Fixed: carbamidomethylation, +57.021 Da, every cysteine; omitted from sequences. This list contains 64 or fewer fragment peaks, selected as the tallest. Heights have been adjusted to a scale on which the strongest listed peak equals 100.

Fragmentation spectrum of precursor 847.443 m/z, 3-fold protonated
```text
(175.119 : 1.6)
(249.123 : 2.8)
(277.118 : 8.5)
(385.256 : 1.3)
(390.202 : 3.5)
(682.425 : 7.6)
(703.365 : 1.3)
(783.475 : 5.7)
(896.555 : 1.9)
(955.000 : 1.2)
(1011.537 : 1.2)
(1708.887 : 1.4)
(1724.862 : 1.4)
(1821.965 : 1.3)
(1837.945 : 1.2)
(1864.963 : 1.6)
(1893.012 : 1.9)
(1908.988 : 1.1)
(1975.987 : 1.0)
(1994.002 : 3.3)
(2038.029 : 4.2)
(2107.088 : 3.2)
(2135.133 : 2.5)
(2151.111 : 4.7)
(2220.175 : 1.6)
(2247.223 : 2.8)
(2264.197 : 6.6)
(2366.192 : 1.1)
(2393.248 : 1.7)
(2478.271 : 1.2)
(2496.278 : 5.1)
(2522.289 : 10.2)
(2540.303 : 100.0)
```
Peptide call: no reliable match
Observed mass: 2539.307 Da

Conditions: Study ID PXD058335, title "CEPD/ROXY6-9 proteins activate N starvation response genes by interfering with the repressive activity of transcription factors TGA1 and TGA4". The sample under study is from Arabidopsis thaliana. The sample: strain: Col-0; material: root; treatment: biotin 150 µM, 1 h; extract: streptavidin pull-down of biotinylated proteins. Proteins were cut into peptides with trypsin. The peptides were measured on Q Exactive HF. Multiply charged fragments may be listed at their singly charged m/z, since the data were charge-deconvoluted.